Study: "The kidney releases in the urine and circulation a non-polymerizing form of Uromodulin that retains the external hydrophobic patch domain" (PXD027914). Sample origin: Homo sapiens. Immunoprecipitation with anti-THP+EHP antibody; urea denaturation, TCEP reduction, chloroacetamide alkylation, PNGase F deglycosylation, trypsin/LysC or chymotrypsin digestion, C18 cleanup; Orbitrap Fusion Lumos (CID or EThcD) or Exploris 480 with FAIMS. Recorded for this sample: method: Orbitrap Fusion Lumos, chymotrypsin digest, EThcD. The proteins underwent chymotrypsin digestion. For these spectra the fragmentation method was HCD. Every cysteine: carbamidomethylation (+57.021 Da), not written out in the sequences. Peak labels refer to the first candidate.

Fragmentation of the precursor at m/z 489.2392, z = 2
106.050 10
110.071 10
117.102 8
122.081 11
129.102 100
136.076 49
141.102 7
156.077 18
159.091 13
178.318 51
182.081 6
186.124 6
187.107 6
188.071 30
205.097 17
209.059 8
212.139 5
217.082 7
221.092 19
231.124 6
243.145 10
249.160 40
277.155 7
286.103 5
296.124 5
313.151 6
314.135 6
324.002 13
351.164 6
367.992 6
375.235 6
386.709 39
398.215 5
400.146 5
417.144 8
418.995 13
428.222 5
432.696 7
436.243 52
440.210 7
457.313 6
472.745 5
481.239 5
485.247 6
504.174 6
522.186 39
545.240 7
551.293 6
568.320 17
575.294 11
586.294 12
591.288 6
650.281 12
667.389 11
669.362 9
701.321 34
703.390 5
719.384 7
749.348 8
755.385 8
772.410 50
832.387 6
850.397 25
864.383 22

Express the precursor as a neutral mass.
Applying (m/z − 1.00728) × 2 yields 976.464 Da.

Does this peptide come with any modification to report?
No, there is none to report.

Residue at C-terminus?
Histidine, H.

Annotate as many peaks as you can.
110.07: H immonium | 136.08: Y immonium | 156.08: y1 | 249.16: a2 | 277.16: b2 | 351.16: y6(2+) | 398.22: y3 | 432.70: y7(2+) | 485.25: y4 | 586.29: y5 | 701.32: y6 | 864.38: y7

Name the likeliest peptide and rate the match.
IYDTSNKH
ID confidence: firm, 99%